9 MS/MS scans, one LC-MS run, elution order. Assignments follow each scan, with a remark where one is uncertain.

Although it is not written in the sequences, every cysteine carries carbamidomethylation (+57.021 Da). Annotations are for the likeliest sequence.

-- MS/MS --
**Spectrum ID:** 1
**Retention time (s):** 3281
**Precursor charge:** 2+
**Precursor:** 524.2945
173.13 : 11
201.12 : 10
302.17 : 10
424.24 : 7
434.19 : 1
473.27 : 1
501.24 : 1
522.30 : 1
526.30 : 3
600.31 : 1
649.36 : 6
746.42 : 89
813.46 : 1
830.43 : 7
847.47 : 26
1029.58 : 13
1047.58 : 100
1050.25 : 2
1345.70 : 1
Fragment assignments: a2 at 173.13; b2 at 201.12; b3 at 302.17; y8^2+ at 424.24; internal PGQAF at 501.24; internal PGQAFV at 600.31; y6 at 649.36; y7 at 746.42; y8-NH3 at 830.43; y8 at 847.47; precursor at 1047.58
Sequences that fit:
#1 SLTPGQAFVK [90%]
Elemental formula: C48H78N12O14
Matched intensity: 92%
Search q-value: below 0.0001
Neutral mass: 1046.574 Da

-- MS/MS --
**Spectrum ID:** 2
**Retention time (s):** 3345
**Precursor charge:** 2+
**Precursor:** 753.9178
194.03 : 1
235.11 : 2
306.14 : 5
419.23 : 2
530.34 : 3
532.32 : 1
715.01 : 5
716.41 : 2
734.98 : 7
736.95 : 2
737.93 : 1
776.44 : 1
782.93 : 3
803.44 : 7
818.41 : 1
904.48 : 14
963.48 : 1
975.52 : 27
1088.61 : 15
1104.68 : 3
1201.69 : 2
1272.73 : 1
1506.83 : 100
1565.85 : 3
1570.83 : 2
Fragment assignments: b2 at 235.11; b3 at 306.14; b4 at 419.23; y5 at 530.34; b5 at 532.32; y7 at 716.41; y8 at 803.44; y9 at 904.48; y10 at 975.52; y11 at 1088.61; y12 at 1201.69; y13 at 1272.73; precursor at 1506.83
Sequences that fit:
#1 AYALLATSADKGAVR [99%]
Elemental formula: C66H111N19O21
Matched intensity: 85%
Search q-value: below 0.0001
Neutral mass: 1505.821 Da

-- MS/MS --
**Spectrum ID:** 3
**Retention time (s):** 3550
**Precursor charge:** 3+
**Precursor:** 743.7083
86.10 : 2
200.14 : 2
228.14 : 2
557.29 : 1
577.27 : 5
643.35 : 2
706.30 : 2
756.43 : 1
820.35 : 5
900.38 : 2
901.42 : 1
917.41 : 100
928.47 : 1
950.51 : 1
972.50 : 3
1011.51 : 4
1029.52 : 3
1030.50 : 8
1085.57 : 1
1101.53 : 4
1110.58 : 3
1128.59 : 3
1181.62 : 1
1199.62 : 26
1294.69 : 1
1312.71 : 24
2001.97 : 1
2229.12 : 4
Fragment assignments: immonium L/I at 86.10; a2 at 200.14; b2 at 228.14; b5 at 557.29; y6 at 577.27; y7 at 706.30; y8 at 820.35; y9-NH3 at 900.38; y9 at 917.41; b9 at 928.47; b10-H2O at 1011.51; b10 at 1029.52; y10 at 1030.50; y11 at 1101.53; b11-H2O at 1110.58; b11 at 1128.59; b12-H2O at 1181.62; b12 at 1199.62; b13-H2O at 1294.69; b13 at 1312.71; y20 at 2001.97; precursor at 2229.12
Sequences that fit:
#1 NISELKDGATVAIPNEGSNSGR [85%]
#2 NLSELKDGATVAIPNEGSNSGR [5%]
Elemental formula: C91H153N29O36
Matched intensity: 95%
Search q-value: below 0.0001
Neutral mass: 2228.103 Da

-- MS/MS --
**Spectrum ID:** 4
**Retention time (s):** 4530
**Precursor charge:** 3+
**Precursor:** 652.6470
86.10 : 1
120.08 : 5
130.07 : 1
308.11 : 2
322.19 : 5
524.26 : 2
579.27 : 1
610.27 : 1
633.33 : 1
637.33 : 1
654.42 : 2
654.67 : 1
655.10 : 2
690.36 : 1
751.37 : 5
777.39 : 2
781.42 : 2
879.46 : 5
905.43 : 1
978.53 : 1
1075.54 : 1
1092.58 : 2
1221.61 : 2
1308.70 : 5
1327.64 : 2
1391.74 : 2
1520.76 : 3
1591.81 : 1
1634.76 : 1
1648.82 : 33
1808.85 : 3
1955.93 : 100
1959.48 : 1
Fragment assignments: immonium L/I at 86.10; immonium F at 120.08; b2 at 308.11; y2 at 322.19; y4 at 524.26; y5 at 637.33; y6 at 751.37; y7 at 879.46; y8 at 978.53; y9-NH3 at 1075.54; y9 at 1092.58; y10 at 1221.61; y12 at 1391.74; y13 at 1520.76; y14 at 1591.81; b15 at 1634.76; y15 at 1648.82; y16 at 1808.85; precursor at 1955.93
Sequences that fit:
#1 FCGAEGLENVKNLSDFR [99%]
Elemental formula: C84H130N24O28S
Matched intensity: 88%
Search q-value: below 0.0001
Neutral mass: 1954.919 Da

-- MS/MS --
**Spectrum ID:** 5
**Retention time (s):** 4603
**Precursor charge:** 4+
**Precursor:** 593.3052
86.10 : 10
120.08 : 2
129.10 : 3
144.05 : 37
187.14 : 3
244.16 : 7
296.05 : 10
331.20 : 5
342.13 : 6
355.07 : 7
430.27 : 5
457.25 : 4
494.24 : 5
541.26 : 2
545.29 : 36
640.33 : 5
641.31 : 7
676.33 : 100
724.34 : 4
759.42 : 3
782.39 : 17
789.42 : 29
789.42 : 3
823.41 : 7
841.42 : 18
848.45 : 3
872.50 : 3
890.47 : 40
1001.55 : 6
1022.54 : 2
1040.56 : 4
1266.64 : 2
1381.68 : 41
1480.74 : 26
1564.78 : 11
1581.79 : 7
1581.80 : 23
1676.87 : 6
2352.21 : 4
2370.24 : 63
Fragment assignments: immonium L/I at 86.10; immonium F at 120.08; y1-H2O at 129.10; y2 at 244.16; y3 at 331.20; internal PED at 342.13; y4 at 430.27; b4 at 494.24; y5 at 545.29; y6 at 676.33; b6-H2O at 724.34; b14-H2O^2+ at 782.39; y7 at 789.42; b7-H2O at 823.41; b7 at 841.42; y8 at 890.47; b9-H2O at 1022.54; b9 at 1040.56; b11 at 1266.64; b12 at 1381.68; b13 at 1480.74; b14 at 1581.79; b15-H2O at 1676.87
Sequences that fit:
#1 HLNEFTVKAPEDVTLMDVSPK [99%]
Elemental formula: C105H168N26O34S
Matched intensity: 66%
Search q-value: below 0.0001
Neutral mass: 2369.192 Da

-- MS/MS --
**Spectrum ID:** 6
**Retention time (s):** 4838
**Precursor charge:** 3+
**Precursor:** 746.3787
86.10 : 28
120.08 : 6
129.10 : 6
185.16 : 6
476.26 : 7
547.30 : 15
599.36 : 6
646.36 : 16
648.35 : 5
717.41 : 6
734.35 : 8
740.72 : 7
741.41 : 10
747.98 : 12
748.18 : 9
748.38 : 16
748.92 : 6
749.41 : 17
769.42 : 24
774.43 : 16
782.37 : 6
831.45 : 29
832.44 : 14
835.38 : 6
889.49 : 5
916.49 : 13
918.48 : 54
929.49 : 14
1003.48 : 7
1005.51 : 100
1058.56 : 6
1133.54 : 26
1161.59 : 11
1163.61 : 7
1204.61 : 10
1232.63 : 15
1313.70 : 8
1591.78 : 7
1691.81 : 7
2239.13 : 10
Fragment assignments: immonium L/I at 86.10; immonium F at 120.08; y4 at 476.26; y5 at 547.30; y6 at 646.36; y7 at 717.41; b7 at 769.42; y8 at 774.43; y9 at 831.45; b8 at 916.49; y10 at 918.48; y11 at 1005.51; b10 at 1133.54; y13 at 1161.59; a11 at 1204.61; b11 at 1232.63; b16 at 1591.78
Sequences that fit:
#1 LAREEGIFCGVSSGGAVAGMLR [99%]
Elemental formula: C94H157N29O30S2
Matched intensity: 66%
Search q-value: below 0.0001
Neutral mass: 2236.114 Da

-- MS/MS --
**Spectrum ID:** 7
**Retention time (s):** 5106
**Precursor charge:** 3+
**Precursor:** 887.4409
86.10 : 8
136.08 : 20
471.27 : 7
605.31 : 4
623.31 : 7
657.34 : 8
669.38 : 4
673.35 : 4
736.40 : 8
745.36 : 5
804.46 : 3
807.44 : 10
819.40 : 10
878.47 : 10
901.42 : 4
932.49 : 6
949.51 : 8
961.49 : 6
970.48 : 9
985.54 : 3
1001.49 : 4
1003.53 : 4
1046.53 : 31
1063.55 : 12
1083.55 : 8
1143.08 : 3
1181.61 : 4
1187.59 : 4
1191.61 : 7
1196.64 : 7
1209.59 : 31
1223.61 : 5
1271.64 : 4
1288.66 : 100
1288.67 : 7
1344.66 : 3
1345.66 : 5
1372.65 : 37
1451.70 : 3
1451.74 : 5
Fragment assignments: immonium L/I at 86.10; immonium Y at 136.08; b10^2+ at 605.31; y5 at 623.31; y6 at 736.40; y7 at 807.44; b7 at 819.40; y8 at 878.47; b8 at 932.49; y9 at 949.51; b9 at 1046.53; y10 at 1063.55; y12 at 1191.61; b10 at 1209.59; y13-NH3 at 1271.64; y13 at 1288.66; a11 at 1344.66; a11 isotope at 1345.66; b11 at 1372.65; b12-H2O at 1451.70; y14 at 1451.74
Sequences that fit:
#1 LRDDATFINYYPGANAAALGYVER [99%]
Elemental formula: C120H178N32O37
Matched intensity: 77%
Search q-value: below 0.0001
Neutral mass: 2659.301 Da

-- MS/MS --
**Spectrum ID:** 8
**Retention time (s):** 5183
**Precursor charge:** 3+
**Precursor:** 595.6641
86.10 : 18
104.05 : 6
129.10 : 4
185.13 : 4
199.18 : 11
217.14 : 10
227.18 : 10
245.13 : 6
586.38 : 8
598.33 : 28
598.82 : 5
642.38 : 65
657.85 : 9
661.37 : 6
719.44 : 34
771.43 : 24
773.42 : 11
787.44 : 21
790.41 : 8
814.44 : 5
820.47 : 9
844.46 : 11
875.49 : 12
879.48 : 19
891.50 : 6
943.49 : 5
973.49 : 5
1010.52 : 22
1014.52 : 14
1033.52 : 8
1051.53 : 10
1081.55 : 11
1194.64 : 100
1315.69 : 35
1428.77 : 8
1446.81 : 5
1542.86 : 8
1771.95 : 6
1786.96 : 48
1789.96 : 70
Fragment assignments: immonium L/I at 86.10; immonium M at 104.05; a2 at 217.14; b2 at 245.13; y12^2+ at 657.85; y9 at 1033.52
Sequences that fit:
#1 MLIIPAIDLKDGACVR [60%]
#2 none of these [40%]
Neutral mass: 1783.970 Da

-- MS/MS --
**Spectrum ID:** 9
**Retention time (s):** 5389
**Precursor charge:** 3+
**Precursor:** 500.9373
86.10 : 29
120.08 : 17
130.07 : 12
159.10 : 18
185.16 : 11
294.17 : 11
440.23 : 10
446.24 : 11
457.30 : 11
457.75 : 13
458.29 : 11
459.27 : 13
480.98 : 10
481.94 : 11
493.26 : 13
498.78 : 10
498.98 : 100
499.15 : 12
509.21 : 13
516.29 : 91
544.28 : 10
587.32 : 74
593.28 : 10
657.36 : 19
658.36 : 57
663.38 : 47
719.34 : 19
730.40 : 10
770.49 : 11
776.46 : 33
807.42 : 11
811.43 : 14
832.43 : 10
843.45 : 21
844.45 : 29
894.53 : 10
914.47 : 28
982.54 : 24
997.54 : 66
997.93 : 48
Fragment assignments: y6^2+ at 294.17; y4 at 459.27; y5 at 516.29; b5 at 544.28; y6 at 587.32; b6 at 657.36; y7 at 658.36; b7 at 843.45; y8 at 844.45; b8 at 914.47
Sequences that fit:
#1 VLMEALWAAGANVR [90%]
Elemental formula: C67H109N19O18S
Matched intensity: 36%
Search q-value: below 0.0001
Neutral mass: 1499.790 Da

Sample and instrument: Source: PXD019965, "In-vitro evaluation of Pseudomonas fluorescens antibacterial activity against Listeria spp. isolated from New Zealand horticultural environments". The biological source of the sample is Pseudomonas fluorescens. Experimental condition: material: cells; medium: BHI broth; time: 24 h growth; extract: whole-cell lysate, tryptic digest. Protease for the digest: trypsin. What were the spectra measured on? TripleTOF 6600.